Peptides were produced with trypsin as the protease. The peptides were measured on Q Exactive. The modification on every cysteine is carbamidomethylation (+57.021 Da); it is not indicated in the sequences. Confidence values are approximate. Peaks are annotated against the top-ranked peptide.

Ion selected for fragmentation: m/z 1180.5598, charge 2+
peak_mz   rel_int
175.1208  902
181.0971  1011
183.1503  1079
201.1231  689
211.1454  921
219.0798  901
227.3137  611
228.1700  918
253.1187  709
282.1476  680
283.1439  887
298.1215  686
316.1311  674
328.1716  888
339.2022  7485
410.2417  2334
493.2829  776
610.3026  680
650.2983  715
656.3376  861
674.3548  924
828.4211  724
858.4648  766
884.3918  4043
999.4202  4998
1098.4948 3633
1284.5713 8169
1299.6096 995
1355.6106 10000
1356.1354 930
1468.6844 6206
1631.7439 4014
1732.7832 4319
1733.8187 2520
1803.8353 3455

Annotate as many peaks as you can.
175.1208 (y1), 183.1503 (int(PL-CO)), 211.1454 (int(PL)), 219.0798 (b2), 298.1215 (b3-H2O), 316.1311 (b3), 339.2022 (int(PLQ)), 410.2417 (int(PLQA)), 610.3026 (b6-H2O), 650.2983 (y6), 674.3548 (int(PLQATY)), 884.3918 (y8), 999.4202 (y9), 1098.4948 (y10), 1284.5713 (y11), 1355.6106 (y12), 1468.6844 (y13), 1631.7439 (y14), 1732.7832 (y15), 1803.8353 (y16)

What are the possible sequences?
SMPLQATYLAWVDFSGTGMER
Chance of being right: 99%

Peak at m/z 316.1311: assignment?
m/z 316.1311 is identified as b3, representing the first 3 residues (SMP), charge 1+.